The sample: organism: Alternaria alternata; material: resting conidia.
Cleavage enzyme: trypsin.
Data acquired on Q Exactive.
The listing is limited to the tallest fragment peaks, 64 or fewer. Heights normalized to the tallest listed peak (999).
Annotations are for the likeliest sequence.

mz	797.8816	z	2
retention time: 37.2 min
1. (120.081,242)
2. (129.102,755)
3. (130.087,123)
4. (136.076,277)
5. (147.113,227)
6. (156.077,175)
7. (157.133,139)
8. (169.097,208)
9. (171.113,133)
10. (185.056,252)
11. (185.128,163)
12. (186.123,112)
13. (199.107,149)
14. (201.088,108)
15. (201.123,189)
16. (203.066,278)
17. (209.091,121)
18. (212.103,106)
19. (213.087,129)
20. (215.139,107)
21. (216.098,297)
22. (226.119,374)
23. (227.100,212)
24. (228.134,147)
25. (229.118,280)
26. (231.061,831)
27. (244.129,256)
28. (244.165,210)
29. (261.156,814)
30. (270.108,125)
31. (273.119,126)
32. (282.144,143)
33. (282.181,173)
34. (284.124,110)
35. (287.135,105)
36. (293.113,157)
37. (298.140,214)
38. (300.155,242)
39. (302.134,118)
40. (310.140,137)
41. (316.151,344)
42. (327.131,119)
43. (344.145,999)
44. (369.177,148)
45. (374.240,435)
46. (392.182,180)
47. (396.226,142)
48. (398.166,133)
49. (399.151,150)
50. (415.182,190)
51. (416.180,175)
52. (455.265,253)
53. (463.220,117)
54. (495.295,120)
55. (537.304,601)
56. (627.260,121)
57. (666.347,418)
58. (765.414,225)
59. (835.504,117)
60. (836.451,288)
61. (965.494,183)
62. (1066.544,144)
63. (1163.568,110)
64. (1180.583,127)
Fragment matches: y1-H2O (129.102), y1-NH3 (130.087), Imm-Y (136.076), y1 (147.113), LA-CO internal (157.133), AV internal (171.113), LA internal (185.128), EA internal (201.088), DL-CO internal (201.123), a2 (203.066), NT internal (216.098), LN internal (228.134), DL internal (229.118), b2 (231.061), y2-NH3 (244.129), y2 (261.156), TEA-H2O internal (284.124), ANT internal (287.135), EY internal (293.113), DLA internal (300.155), TEA internal (302.134), a3 (316.151), b3 (344.145), y3 (374.240), VEY internal (392.182), b4 (415.182), ANTE internal (416.180), AVEY internal (463.220), y4 (537.304), y5 (666.347), y6 (765.414), y7 (836.451), y8 (965.494), y9 (1066.544), y10-NH3 (1163.568), y10 (1180.583)
Candidate peptides:
  DDLANTEAVEYLNK: 99%
Modifications: none
Error: -2.2 ppm
Protein match: UTP--glucose-1-phosphate uridylyltransferase (AA0117_g7352, A0A177DF97)
Position in protein: 110-123
Observed mass: 1593.749 Da
Specificity: one end was not made by the enzyme
Order not fixed by the main ion series: none